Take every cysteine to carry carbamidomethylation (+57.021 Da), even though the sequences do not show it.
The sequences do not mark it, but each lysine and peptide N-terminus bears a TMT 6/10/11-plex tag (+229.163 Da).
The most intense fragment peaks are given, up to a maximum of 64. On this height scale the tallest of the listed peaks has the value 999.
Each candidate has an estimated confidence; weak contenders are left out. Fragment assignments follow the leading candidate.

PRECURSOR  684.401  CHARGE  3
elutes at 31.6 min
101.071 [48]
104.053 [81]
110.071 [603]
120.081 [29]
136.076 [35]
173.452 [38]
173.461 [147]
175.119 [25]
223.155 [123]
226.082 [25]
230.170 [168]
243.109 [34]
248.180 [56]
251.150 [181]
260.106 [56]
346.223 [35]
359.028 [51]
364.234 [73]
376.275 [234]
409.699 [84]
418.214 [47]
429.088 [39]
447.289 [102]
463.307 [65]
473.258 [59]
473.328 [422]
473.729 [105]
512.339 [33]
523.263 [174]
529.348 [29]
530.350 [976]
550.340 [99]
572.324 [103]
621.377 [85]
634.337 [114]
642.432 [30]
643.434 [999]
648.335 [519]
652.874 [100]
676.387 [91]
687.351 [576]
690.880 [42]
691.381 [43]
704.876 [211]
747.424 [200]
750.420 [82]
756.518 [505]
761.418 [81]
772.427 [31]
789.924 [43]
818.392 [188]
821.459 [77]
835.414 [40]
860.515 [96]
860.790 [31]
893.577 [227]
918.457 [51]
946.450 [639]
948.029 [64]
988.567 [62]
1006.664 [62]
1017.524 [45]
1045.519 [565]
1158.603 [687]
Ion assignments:
101.071,imm(Q)
104.053,imm(M)
110.071,imm(H)
223.155,int LH-CO
230.170,cleaved tag
251.150,int LH
260.106,int MQ
364.234,int LHL
376.275,y1
447.289,y6²⁺
473.258,b2
473.328,y2
512.339,y3-H2O
530.350,y3
572.324,b3
643.434,y4
648.335,b9²⁺
687.351,b4
704.876,b10²⁺
756.518,y5
761.418,b11²⁺
789.924,b12²⁺
818.392,b5
893.577,y6
918.457,a6
946.450,b6
1006.664,y7
1017.524,a7
1045.519,b7
1158.603,b8
Call: NEVDMQVLHLLGPK (prob. 0.90)
Chemical formula: C86[13C]8H157N21[15N]2O25S
Explained intensity: 79%
From protein: Glutamine--tRNA ligase (QARS1, P47897)
Residues: 167-180
Measured neutral mass: 2050.181 Da
Order taken from the database: N1-E2
Looks chimeric with: AFLDALQNQAEASSK, 3+, precursor 684.38. Ions: y2 463.307, y3 550.340, y4 621.377, b4 676.387, b5 747.424, y5 750.420, y6 821.459, b7 988.567

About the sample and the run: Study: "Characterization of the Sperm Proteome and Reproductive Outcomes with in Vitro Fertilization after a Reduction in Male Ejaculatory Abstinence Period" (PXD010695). The sample derives from Homo sapiens. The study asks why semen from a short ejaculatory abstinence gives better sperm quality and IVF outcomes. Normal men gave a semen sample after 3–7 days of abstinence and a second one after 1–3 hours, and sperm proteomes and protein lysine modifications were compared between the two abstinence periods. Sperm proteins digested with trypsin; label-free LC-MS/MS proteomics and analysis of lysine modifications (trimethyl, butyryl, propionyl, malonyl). Experimental condition: material: sperm from semen; clinical group: normal. Enzymatic digestion was performed using trypsin. Measured on Orbitrap Fusion (HCD).